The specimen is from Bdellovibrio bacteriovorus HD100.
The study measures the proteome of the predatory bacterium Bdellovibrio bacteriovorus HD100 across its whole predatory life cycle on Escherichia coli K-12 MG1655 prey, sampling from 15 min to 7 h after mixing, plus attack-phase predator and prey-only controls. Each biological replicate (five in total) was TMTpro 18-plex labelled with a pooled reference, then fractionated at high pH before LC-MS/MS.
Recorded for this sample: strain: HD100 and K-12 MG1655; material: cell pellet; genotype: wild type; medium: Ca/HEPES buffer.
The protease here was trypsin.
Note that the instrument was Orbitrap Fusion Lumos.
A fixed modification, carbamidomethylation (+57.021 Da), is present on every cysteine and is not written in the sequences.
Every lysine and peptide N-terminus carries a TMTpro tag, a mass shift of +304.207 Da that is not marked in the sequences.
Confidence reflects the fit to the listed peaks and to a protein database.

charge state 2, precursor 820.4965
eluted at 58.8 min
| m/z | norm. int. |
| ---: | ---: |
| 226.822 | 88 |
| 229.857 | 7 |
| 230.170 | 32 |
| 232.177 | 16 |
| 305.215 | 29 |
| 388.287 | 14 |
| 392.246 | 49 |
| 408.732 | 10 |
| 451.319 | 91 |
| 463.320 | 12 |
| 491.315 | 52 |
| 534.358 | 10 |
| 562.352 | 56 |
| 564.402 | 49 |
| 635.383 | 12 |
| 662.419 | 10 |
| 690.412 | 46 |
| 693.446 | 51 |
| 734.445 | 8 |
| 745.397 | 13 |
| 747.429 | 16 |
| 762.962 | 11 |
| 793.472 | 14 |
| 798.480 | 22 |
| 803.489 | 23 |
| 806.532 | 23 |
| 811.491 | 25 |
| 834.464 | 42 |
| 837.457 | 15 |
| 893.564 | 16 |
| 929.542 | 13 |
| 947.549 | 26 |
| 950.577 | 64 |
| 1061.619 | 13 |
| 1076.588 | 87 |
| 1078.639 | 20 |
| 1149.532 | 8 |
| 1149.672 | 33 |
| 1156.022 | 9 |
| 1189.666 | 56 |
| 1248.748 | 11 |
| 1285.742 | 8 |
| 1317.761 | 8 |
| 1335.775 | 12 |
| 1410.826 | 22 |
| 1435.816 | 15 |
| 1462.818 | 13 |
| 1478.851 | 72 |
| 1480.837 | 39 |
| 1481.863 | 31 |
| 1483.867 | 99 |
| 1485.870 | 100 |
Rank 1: SVAQGSIEIK (confidence 0.99)
Modifications: only the fixed ones
Molecular formula: C60[13C]14H128N14[15N]4O22
Precursor mass error: -1.0 ppm
Matched intensity: 55%
Bond coverage: 9 of 9
Species: Bdellovibrio bacteriovorus
Observed mass: 1638.978 Da
Order not shown by the fragments: none
Ion assignments:
m/z 451.319: y1
m/z 1076.588: b8
m/z 950.577: y6
m/z 562.352: b3
m/z 1189.666: b9
m/z 491.315: b2
m/z 693.446: y3
m/z 564.402: y2
m/z 392.246: b1
m/z 690.412: b4
m/z 834.464: b6
m/z 1149.672: y8
m/z 305.215: cleaved tag
m/z 947.549: b7
m/z 811.491: precursor-H2O++
m/z 806.532: y4
m/z 1078.639: y7
m/z 893.564: y5
m/z 747.429: b5
m/z 929.542: b7-H2O
m/z 1061.619: y7-NH3
m/z 463.320: a2
m/z 1248.748: y9
m/z 662.419: a4
m/z 534.358: a3